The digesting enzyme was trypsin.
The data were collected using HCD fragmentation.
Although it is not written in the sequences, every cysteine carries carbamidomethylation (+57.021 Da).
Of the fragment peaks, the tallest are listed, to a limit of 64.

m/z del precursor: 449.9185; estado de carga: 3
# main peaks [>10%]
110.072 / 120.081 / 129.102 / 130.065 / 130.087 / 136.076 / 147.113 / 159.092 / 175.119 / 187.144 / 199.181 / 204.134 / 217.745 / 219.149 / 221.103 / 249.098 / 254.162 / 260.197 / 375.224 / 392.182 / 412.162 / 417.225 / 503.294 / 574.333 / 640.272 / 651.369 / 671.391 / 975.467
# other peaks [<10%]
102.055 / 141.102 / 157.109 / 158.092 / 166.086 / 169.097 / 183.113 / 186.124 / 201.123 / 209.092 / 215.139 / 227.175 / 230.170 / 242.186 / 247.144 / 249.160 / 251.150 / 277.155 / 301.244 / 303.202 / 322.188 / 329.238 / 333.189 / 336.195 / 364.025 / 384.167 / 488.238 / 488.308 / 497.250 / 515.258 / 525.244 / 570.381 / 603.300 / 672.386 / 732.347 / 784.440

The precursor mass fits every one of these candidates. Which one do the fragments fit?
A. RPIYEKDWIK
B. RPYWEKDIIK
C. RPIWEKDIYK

It is B, RPYWEKDIIK.

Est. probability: 99%
Peaks accounted for:
mz,ion
102.055,Imm-E
129.102,y1-H2O+
130.087,y1-NH3+
136.076,Imm-Y
147.113,y1+
159.092,Imm-W
187.144,y3++
242.186,y2-H2O+
254.162,b2+
260.197,y2+
417.225,b3+
488.238,b7++
488.308,y4+
603.300,b4+
732.347,b5+
975.467,b7+